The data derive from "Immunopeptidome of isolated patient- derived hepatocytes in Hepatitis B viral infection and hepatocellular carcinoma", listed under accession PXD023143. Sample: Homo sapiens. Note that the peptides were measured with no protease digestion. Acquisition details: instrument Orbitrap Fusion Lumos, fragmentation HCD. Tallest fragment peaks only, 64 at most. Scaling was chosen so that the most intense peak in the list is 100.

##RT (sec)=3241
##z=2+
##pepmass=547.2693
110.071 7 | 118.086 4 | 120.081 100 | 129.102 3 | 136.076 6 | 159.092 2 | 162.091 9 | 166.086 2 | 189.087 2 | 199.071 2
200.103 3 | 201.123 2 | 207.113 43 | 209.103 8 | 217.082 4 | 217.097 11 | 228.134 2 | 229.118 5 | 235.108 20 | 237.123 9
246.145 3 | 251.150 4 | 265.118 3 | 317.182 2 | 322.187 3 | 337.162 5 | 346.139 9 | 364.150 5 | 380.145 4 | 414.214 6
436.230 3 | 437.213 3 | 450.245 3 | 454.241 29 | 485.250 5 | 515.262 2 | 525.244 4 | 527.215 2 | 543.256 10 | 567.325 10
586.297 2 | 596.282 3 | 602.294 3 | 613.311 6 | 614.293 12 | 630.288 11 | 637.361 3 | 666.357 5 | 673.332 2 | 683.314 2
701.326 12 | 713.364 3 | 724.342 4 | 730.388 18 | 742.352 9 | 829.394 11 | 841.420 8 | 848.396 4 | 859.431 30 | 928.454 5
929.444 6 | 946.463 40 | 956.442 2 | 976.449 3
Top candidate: FSEYIHAQV
Assignment confidence: 0.99
Chemical formula: C51H72N12O15; Calculated mass: 1092.5240 Da; Mass error: +0.0 ppm; Bonds covered: 8 of 8; Observed mass: 1092.524 Da
Annotation: imm(H) (110.071), y1 (118.086), imm(F) (120.081), imm(Y) (136.076), internal-SE-28 (189.087), internal-SE-18 (199.071), internal-AQ (200.103), a2 (207.113), internal-HA (209.103), internal-SE (217.082), b2-18 (217.097), y2-18 (228.134), y2-17 (229.118), b2 (235.108), y2 (246.145), internal-IH (251.150), y3 (317.182), internal-IHA (322.187), internal-HAQ (337.162), b3-18 (346.139), b3 (364.150), internal-SEY (380.145), internal-YIH (414.214), y4-18 (436.230), y4-17 (437.213), internal-IHAQ (450.245), y4 (454.241), internal-YIHA (485.250), b4 (527.215), internal-EYIH (543.256), y5 (567.325), y6-17 (713.364), y6 (730.388), y7-18 (841.420), b7 (848.396), y7 (859.431), y8-18 (928.454), y8-17 (929.444), y8 (946.463), b8 (976.449)